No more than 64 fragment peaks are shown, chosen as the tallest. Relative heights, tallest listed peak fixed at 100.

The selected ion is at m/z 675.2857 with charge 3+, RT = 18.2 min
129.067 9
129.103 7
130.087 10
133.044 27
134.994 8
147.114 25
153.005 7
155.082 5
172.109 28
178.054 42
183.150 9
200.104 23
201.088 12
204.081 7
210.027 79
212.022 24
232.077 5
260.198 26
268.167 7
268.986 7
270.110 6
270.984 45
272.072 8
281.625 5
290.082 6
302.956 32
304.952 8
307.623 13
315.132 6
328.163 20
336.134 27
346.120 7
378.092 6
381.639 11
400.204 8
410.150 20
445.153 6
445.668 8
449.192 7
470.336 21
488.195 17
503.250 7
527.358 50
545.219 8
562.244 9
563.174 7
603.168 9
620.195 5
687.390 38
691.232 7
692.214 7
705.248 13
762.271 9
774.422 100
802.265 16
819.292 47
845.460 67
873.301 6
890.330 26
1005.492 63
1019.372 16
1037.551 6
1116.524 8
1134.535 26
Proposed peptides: {"(cam)-AAQC(cam)GC(cam)GGAEC(cam)ASC(cam)GPILK": "good"}
Modifications: carbamidomethylation on the N-terminus, carbamidomethylation on C4, carbamidomethylation on C6, carbamidomethylation on C11 and carbamidomethylation on C14
Formula: C78H130N26O29S4
Calculated mass: 2022.8380 Da
Explained intensity: 65%
Interpreted peaks: 129.067 (b1) | 129.103 (y1-18) | 130.087 (y1-17) | 133.044 (Imm-C(cam)) | 147.114 (y1) | 155.082 (internal-GP) | 172.109 (a2) | 200.104 (b2) | 201.088 (internal-AE) | 204.081 (internal-C(cam)A-28) | 232.077 (internal-C(cam)A) | 260.198 (y2) | 268.167 (internal-GPI) | 272.072 (internal-EC(cam)-18) | 290.082 (internal-EC(cam)) | 315.132 (internal-GGAE) | 328.163 (b3) | 346.120 (internal-QC(cam)G) | 378.092 (internal-C(cam)GC(cam)) | 470.336 (y4) | 488.195 (b4) | 503.250 (y9^2+) | 527.358 (y5) | 545.219 (b5) | 687.390 (y6) | 705.248 (b6) | 762.271 (b7) | 774.422 (y7) | 802.265 (b8-17) | 819.292 (b8) | 845.460 (y8) | 873.301 (b9-17) | 890.330 (b9) | 1005.492 (y9) | 1019.372 (b10) | 1116.524 (y10-18) | 1134.535 (y10)

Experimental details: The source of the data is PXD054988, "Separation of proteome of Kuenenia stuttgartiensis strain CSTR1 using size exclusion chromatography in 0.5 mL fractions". The sample under study is from Candidatus Kuenenia stuttgartensis. Recorded for this sample: run type: fraction series; strain: CSTR1; material: cell extract; extract: size exclusion fraction F17 (0.5 mL); fraction: F17. The enzyme used for digestion was trypsin. Instrument: Orbitrap Fusion; fragmentation: HCD.